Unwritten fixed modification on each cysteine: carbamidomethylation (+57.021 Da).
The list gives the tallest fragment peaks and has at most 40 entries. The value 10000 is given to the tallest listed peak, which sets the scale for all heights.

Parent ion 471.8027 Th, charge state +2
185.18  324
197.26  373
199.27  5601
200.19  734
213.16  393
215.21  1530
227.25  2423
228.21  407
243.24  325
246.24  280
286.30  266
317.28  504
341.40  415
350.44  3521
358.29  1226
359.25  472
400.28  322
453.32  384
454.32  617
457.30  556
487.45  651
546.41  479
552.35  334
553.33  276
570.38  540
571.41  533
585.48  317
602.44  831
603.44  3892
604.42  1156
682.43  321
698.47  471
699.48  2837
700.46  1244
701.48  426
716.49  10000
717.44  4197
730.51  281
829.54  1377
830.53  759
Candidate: IIIGTQAVK (99%)
Formula: C43H79N11O12 | Calculated monoisotopic mass: 941.5910 Da | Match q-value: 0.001 | Observed mass: 941.591 Da
Peak annotations: 199.27 = a2, 227.25 = b2, 246.24 = y2, 317.28 = y3, 546.41 = y5, 585.48 = y6-H2O, 603.44 = y6, 604.42 = y6 M+1, 698.47 = y7-H2O, 699.48 = y7-NH3, 700.46 = y7-NH3 M+1, 716.49 = y7, 717.44 = y7 M+1, 829.54 = y8, 830.53 = y8 M+1

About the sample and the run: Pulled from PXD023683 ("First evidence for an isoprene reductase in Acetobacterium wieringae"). Sample details: organism: enrichment culture (Acetobacterium wieringae and Comamonas sp.); material: cells; medium: H2/bicarbonate minimal medium; treatment: isoprene; time: 10 days. Digestion was done with trypsin. Instrument: Orbitrap Fusion Lumos; fragmentation: HCD. The fragment scans are low resolution (about ±0.5 m/z).